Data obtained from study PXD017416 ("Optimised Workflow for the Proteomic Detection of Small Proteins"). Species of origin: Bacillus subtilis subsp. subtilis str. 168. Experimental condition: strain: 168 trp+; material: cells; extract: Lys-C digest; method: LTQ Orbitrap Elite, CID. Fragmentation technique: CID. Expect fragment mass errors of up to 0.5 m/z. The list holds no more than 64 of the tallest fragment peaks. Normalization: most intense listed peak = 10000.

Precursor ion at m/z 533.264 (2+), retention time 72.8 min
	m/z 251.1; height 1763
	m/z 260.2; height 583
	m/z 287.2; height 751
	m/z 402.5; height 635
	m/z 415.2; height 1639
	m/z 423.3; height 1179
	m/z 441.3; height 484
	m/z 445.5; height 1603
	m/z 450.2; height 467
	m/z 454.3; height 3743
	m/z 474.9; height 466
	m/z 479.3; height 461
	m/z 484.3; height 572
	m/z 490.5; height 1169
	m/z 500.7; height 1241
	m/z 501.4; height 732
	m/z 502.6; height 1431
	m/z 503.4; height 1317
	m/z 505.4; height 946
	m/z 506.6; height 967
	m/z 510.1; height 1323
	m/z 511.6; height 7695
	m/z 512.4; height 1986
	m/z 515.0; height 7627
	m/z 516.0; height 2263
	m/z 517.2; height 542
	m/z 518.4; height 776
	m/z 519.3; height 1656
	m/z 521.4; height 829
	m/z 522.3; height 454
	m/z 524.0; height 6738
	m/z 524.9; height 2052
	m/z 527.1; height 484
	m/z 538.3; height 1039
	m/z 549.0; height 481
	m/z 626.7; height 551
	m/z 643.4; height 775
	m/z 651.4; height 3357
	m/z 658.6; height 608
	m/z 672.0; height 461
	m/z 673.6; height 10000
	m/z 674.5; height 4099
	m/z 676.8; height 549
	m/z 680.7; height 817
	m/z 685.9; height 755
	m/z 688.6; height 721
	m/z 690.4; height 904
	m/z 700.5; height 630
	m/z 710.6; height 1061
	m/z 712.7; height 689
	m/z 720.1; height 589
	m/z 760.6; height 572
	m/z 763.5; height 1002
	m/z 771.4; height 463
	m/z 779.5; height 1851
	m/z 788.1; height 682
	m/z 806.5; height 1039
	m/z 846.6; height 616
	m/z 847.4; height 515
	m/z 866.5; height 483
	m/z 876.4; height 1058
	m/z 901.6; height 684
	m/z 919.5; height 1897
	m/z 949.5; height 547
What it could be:
1. (carb)-DQQIDYLK: probable, 85%
Calculated mass: 1064.5138 Da
Share of listed intensity explained: 26%
Bond coverage: 7 of 7
Protein match: Uncharacterized protein YfjT (yfjT, O35041)
Observed mass: 1064.513 Da
Ion assignments:
260.2  y2
287.2  b2
415.2  b3
423.3  y3
454.3  y7 2+
524.0  parent-H2O 2+
538.3  y4
643.4  b5
651.4  y5
779.5  y6
806.5  b6
919.5  b7